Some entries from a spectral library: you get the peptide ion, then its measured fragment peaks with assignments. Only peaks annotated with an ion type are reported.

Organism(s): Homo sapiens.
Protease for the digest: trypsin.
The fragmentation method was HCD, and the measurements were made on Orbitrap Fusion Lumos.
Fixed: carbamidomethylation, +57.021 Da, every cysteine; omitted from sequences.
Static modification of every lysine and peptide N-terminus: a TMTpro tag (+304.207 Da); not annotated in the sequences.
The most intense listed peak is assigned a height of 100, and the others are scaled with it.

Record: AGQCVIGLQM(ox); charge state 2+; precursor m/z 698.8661
mz 143.118 abund 13 (int(IG-CO))
mz 166.053 abund 21 (y1+)
mz 171.113 abund 8 (int(IG))
mz 242.150 abund 9 (int(LQ))
mz 276.101 abund 57 (y2-H2O+)
mz 277.085 abund 69 (y2-NH3+)
mz 294.112 abund 37 (y2+)
mz 299.172 abund 10 (int(GLQ))
mz 305.215 abund 8 (cleaved tag)
mz 376.252 abund 16 (b1+)
mz 433.274 abund 6 (b2+)
mz 464.218 abund 6 (y4+)
mz 561.332 abund 30 (b3+)
mz 693.368 abund 13 (a4+)
mz 721.363 abund 75 (b4+)
mz 792.436 abund 28 (a5+)
mz 820.431 abund 100 (b5+)
mz 905.520 abund 9 (a6+)
mz 933.515 abund 51 (b6+)
mz 990.536 abund 68 (b7+)
mz 1075.624 abund 11 (a8+)
mz 1103.619 abund 16 (b8+)
Certainty: 99%

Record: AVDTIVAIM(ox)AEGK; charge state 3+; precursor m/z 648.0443
mz 508.341 abund 74 (y2+)
mz 590.347 abund 22 (b3+)
mz 637.384 abund 52 (y3+)
mz 673.384 abund 19 (b4-H2O+)
mz 691.394 abund 72 (b4+)
mz 708.421 abund 64 (y4+)
mz 791.458 abund 25 (y5-CH4SO+)
mz 804.478 abund 100 (b5+)
mz 855.456 abund 23 (y5+)
mz 903.546 abund 43 (b6+)
mz 974.583 abund 63 (b7+)
Certainty: 99%